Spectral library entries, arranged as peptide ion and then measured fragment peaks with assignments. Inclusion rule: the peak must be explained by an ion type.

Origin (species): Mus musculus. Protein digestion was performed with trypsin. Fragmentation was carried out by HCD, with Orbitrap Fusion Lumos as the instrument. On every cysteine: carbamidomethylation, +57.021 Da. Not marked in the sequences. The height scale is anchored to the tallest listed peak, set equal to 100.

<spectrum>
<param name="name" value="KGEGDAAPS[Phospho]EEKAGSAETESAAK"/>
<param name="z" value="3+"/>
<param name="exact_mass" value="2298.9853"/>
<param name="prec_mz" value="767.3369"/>
<mzs>200.138 218.149 240.135 376.219 487.213 558.255 575.293 626.802 629.291 734.678 787.376 787.871 806.382 893.434 932.437 950.442 1021.483 1037.459 1053.453</mzs>
<intensities>14 32 42 34 26 16 16 14 99 100 19 28 18 25 31 64 75 19 46</intensities>
<annotation>"y2-H2O" "y2" "int AAP" "y4" "b5" "b6" "y12²⁺" "b13-H3PO4²⁺" "b7" "parent-H3PO4³⁺" "y16-H3PO4²⁺" "y16-H3PO4²⁺ iso1" "y8" "y9" "y10-H2O" "y10" "y11" "y22-H3PO4²⁺" "b11-H3PO4"</annotation>
</spectrum>
Confidence in the match: 99%

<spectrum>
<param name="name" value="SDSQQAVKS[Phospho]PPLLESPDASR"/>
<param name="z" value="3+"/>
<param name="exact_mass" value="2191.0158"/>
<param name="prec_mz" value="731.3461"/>
<mzs>175.119 203.067 333.189 505.752 545.268 591.313 632.300 716.317 761.343 844.404 874.426 913.436 987.494 1084.549 1181.606 1250.634</mzs>
<intensities>40 25 49 16 56 37 89 22 93 16 100 26 35 34 27 37</intensities>
<annotation>"y1" "b2" "y3" "b10-H3PO4²⁺" "y5" "y11²⁺" "y6" "b7" "y7" "b8" "y8" "b9-H3PO4" "y9" "y10" "y11" "y12-H3PO4"</annotation>
</spectrum>
Confidence in the match: 90%
Close rivals: SDS[Phospho]QQAVKSPPLLESPDASR [5%]